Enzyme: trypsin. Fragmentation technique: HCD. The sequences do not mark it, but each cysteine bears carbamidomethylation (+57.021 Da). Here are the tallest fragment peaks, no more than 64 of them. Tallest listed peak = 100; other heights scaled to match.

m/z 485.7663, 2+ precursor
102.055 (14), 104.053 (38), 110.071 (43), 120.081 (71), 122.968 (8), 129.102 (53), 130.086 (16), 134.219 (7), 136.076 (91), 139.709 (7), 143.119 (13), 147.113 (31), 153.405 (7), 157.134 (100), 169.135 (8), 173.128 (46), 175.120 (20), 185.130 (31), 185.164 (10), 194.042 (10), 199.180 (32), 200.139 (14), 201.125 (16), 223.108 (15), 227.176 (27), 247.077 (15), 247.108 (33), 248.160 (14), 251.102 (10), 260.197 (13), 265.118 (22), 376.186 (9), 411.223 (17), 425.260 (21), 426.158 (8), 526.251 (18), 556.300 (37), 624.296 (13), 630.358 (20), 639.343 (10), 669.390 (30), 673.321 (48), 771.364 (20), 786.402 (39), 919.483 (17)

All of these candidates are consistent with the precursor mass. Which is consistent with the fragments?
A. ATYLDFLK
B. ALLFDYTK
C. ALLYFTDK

B, which is ALLFDYTK. For the b and y ions, the match counts are 2 for A, 7 for B and 4 for C.

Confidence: very strong
Fragment assignments:
  157.134 a2+
  136.076 Imm-Y
  120.081 Imm-F
  129.102 y1-H2O+
  673.321 y5+
  786.402 y6+
  247.108 internal YT-H2O
  199.180 internal LL-CO
  147.113 y1+
  185.130 b2+
  227.176 internal LL
  265.118 internal YT
  526.251 y4+
  411.223 y3+
  130.086 y1-NH3+
  248.160 y2+
  376.186 internal LFD